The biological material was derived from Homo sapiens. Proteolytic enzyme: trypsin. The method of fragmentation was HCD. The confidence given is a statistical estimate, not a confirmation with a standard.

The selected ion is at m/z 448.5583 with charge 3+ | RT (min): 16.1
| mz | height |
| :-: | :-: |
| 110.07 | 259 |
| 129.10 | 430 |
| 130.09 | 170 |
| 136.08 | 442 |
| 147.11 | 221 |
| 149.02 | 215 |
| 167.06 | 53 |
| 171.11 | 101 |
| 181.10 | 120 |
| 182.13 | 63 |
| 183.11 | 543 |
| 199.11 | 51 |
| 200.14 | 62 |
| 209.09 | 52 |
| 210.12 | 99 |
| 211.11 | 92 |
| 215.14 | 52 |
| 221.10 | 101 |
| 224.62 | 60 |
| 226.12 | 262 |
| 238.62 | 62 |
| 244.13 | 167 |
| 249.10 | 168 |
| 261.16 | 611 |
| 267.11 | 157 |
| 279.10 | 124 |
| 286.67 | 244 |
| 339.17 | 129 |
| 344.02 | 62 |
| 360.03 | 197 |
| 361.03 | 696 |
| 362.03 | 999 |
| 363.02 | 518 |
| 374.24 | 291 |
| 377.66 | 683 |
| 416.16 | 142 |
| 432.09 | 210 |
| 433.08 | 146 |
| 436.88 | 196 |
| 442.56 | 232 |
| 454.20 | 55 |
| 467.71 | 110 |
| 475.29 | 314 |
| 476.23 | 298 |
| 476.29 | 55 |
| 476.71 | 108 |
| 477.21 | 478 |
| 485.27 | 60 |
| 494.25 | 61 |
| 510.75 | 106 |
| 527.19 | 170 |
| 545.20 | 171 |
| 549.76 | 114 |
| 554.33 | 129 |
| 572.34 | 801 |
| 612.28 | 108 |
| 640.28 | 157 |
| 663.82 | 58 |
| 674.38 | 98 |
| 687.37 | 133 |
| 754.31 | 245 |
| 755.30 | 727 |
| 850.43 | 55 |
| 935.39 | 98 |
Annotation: 147.11: y1+; 261.16: y2+; 374.24: y3+; 475.29: y4+; 572.34: y5+; 286.67: y5++; 687.37: y6+; 850.43: y7+; 494.25: y8++; 129.10: y1-H2O+; 130.09: y1-NH3+; 244.13: y2-NH3+; 554.33: y5-H2O+; 549.76: y9-H2O++; 210.12: b2-H2O+; 211.11: b2-NH3+; 339.17: b3-H2O+; 476.23: b4-H2O+; 477.21: b4-NH3+; 238.62: b4-H2O++; 640.28: b5-NH3+; 754.31: b6-H2O+; 755.30: b6-NH3+; 377.66: b6-H2O++; 476.71: b8-H2O++; 200.14: a2+; 442.56: parent-H2O+++; 171.11: int. PT-CO; 181.10: int. PT-H2O; 199.11: int. PT; 215.14: int. TI; 249.10: int. EH-H2O; 267.11: int. EH; 279.10: int. YD; 416.16: int. HYD; 545.20: int. EHYD; 110.07: immonium H; 136.08: immonium Y
Top hit: QVEHYDPTINK
Match probability: 0.99
Alternatives: none
PTMs: none | Theoretical neutral mass: 1342.6517 Da | Backbone bonds with an ion: 8 of 10 | Protein's organism: Homo sapiens | Stretches of unproven order: Q1-E3